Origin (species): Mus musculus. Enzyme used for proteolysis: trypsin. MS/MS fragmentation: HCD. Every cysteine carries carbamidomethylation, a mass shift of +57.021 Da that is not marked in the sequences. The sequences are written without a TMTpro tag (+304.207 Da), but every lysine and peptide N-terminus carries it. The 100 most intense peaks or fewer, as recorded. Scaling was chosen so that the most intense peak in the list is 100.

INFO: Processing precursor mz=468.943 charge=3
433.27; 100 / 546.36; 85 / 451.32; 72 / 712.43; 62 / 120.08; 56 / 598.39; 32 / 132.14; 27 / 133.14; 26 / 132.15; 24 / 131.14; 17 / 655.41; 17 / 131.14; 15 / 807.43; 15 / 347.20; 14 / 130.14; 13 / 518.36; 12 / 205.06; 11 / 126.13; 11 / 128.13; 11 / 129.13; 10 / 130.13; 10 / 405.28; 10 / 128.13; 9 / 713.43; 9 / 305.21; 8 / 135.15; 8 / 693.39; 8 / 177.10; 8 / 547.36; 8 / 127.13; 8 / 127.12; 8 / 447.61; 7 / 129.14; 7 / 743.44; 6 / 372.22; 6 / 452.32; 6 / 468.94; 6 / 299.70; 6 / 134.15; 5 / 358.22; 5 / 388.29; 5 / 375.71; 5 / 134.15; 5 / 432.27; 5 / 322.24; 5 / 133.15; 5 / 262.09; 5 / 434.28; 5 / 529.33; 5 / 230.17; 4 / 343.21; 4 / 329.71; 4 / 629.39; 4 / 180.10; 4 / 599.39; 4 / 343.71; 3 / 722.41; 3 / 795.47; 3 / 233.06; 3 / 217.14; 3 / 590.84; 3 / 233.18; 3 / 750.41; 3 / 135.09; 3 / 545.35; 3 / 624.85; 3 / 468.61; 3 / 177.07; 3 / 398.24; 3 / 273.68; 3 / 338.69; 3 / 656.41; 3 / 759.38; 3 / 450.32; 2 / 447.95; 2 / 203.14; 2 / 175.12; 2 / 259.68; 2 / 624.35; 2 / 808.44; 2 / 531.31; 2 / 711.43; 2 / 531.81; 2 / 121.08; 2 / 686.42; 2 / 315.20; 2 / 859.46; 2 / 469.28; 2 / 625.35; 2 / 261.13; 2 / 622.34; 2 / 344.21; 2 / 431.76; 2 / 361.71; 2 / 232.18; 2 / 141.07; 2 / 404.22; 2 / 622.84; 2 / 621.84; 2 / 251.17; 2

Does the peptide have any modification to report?
Affirmative: oxidation on M3.

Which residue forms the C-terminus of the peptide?
The residue is lysine (K).

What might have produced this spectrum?
QIM[+15.9949]GGFK
Confidence in the match: confident

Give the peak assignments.
433.27 (b(1)) | 546.36 (b(2)) | 451.32 (y(1)) | 712.43 (y(4)) | 120.08 (Imm-F) | 598.39 (y(2)) | 132.14 (reporter ion) | 133.14 (reporter ion) | 132.15 (reporter ion) | 131.14 (reporter ion) | 655.41 (y(3)) | 131.14 (reporter ion) | 807.43 (b(5)) | 130.14 (reporter ion) | 518.36 (a(2)) | 205.06 (M[+15.9949]G internal) | 126.13 (reporter ion) | 128.13 (reporter ion) | 129.13 (reporter ion) | 130.13 (reporter ion) | 405.28 (a(1)) | 128.13 (reporter ion) | 713.43 (y(4) M+1) | 305.21 (intact tag) | 135.15 (reporter ion) | 693.39 (b(3)) | 547.36 (b(2) M+1) | 127.13 (reporter ion) | 127.12 (reporter ion) | 447.61 (precursor-CH4SO^3) | 129.14 (reporter ion) | 743.44 (b(5)-CH4SO) | 452.32 (y(1) M+1) | 468.94 (precursor^3) | 299.70 (y(2)^2) | 134.15 (reporter ion) | 134.15 (reporter ion) | 133.15 (reporter ion) | 262.09 (M[+15.9949]GG internal) | 434.28 (b(1) M+1) | 529.33 (b(2)-NH3) | 629.39 (b(3)-CH4SO) | 599.39 (y(2) M+1) | 722.41 (a(4)) | 795.47 (y(5)-CH4SO) | 750.41 (b(4)) | 177.07 (M[+15.9949]G-CO internal) | 656.41 (y(3) M+1) | 447.95 (precursor-CH4SO^3 M+1) | 808.44 (b(5) M+1) | 121.08 (Imm-F M+1) | 686.42 (b(4)-CH4SO) | 859.46 (y(5)) | 469.28 (precursor^3 M+1) | 261.13 (IM[+15.9949] internal)

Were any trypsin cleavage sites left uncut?
None were missed.

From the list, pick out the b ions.
b1, b2, b3, b4 and b5.

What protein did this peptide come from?
Protein kinase C and casein kinase substrate in neurons protein 1 (Pacsin1, Q61644), residues 121 to 127.